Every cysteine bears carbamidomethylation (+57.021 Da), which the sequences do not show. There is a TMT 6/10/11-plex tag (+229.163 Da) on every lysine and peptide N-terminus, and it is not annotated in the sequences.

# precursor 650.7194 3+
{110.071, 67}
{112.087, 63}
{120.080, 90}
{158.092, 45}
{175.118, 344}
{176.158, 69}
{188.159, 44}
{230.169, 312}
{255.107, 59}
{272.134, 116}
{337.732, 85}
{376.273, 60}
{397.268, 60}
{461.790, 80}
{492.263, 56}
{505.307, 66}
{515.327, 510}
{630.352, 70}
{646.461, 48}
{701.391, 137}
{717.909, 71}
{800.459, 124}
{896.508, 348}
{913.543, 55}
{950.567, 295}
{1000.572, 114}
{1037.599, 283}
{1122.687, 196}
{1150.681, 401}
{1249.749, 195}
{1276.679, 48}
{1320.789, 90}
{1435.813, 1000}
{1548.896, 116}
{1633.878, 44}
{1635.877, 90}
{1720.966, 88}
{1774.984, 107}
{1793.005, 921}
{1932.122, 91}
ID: SKFESLVADLINR - 99%
Organism: Nematostella vectensis
Annotated peaks:
ion	m/z
Imm-R-NH3	112.087
Imm-F	120.080
y1-NH3	158.092
y1	175.118
cleaved tag	230.169
y2-NH3	272.134
b2++	337.732
y4	515.327
y5	630.352
a2	646.461
y6	701.391
y7	800.459
y8-NH3	896.508
y8	913.543
b4	950.567
y9	1000.572
b5	1037.599
a6	1122.687
b6	1150.681
b7	1249.749
y11	1276.679
b8	1320.789
b9	1435.813
b10	1548.896

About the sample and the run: The sample is from Nematostella vectensis. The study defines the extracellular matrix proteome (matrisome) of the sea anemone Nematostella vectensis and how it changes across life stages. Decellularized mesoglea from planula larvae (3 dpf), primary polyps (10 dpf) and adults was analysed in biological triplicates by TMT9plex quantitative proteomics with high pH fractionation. Digestion protease: trypsin. Data acquired on Q Exactive.